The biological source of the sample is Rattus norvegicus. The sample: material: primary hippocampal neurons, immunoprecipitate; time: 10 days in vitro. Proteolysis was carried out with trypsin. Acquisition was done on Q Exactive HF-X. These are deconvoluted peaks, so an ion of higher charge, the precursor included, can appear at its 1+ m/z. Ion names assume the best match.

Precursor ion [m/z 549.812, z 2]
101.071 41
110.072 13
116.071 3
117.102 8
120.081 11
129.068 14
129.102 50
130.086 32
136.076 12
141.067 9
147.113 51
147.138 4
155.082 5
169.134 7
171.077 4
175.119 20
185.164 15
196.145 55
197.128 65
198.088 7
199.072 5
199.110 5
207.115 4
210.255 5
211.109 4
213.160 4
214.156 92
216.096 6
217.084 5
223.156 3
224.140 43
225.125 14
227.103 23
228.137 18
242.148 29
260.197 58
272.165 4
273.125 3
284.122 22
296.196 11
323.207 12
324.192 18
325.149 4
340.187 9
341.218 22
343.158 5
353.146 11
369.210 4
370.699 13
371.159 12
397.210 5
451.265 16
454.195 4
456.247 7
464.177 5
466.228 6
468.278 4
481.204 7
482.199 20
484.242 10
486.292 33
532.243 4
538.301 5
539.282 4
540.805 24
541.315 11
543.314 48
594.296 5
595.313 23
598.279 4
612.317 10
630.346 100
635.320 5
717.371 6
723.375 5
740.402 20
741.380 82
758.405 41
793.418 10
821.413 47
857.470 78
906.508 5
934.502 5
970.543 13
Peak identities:
* 101.071 = a1
* 129.102 = y1-H2O
* 130.086 = y1-NH3
* 147.113 = y1
* 155.082 = internal GP
* 185.164 = internal LV-CO
* 198.088 = internal QS-H2O
* 213.160 = internal LV
* 214.156 = a2
* 216.096 = internal QS
* 224.140 = b2-H2O
* 225.125 = b2-NH3
* 227.103 = internal PE
* 228.137 = internal VQ
* 242.148 = b2
* 260.197 = y2
* 284.122 = internal GPE
* 323.207 = b3-H2O
* 324.192 = b3-NH3
* 340.187 = internal PEL
* 341.218 = b3
* 370.699 = y7-H2O²⁺
* 397.210 = internal GPEL
* 451.265 = b4-H2O
* 468.278 = y4-H2O
* 486.292 = y4
* 538.301 = b5-H2O
* 539.282 = b5-NH3
* 540.805 = parent-H2O²⁺
* 543.314 = y5
* 630.346 = y6
* 741.380 = y7-NH3
* 758.405 = y7
* 821.413 = b8-H2O
* 857.470 = y8
* 934.502 = b9-H2O
Proposed peptide: QLVQSGPELK
Confidence: 99%
Alternative assignments: none found
Calculated monoisotopic mass: 1097.6081 Da
Matched intensity: 69%
Backbone bonds with an ion: 7 of 9
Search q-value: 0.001
Neutral mass: 1097.609 Da
Termini: one end was not made by the enzyme